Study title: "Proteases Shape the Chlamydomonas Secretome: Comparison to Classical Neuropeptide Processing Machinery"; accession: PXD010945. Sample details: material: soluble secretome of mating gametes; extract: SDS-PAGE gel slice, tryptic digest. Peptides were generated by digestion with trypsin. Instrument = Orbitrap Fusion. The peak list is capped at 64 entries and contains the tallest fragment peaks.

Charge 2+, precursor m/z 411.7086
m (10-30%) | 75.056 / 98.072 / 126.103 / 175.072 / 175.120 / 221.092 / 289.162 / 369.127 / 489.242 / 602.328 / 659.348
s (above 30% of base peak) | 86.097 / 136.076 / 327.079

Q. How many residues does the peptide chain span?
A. 7 residues long.

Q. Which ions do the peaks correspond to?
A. 175.120: y1 +R | 289.162: y2 +N | 489.242: y4 +AE | 602.328: y5 +L | 659.348: y6 +G | 221.092: b2 +YG | 86.097: imm. L/I | 136.076: imm. Y

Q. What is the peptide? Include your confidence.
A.
1) YGLAENR, probability 0.99

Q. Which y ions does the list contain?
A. y1, y2, y4, y5 and y6.

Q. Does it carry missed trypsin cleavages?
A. It has none.